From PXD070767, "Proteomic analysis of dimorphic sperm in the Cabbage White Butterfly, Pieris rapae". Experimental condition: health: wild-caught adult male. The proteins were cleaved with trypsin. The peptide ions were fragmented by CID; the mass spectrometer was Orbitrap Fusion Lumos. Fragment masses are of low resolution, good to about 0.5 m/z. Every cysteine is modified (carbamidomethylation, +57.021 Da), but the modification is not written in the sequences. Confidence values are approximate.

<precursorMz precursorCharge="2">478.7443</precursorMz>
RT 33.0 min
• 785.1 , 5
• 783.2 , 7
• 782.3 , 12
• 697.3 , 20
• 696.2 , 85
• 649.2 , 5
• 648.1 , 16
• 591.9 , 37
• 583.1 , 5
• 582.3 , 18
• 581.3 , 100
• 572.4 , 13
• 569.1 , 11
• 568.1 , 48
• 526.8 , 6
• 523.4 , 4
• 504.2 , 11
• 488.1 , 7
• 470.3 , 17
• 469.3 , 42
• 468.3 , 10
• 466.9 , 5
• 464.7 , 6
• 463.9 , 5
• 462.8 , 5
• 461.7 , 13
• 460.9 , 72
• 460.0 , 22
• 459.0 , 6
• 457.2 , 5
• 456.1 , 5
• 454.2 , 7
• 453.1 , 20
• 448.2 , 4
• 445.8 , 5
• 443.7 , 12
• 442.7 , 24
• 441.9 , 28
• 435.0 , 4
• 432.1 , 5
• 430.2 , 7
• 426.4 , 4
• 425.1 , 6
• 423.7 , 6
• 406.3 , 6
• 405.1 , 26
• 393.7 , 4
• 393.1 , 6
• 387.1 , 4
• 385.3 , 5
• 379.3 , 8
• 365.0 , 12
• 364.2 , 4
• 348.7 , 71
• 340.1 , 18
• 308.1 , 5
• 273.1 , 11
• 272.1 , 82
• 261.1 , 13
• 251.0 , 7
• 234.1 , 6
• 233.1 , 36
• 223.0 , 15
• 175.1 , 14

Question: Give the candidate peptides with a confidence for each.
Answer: FIKDYDR
ID confidence: fairly confident, 95%

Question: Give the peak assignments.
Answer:
mz,ion
175.1,y1
233.1,a2
261.1,b2
348.7,y5++
405.1,y6++
453.1,y3
454.2,y3 13C
469.3,precursor-H2O++
504.2,b4
568.1,y4
569.1,y4 13C
696.2,y5
697.3,y5 13C
782.3,b6
783.2,b6 13C

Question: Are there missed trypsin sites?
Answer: Count: 1. Location: after K3.

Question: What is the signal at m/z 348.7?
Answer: m/z: 348.7 | Ion: y5++ | Description: the last 5 residues (KDYDR), charge 2+

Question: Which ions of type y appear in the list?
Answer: y1, y3, y4, y5 and y6.

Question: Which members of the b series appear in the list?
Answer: b2, b4 and b6.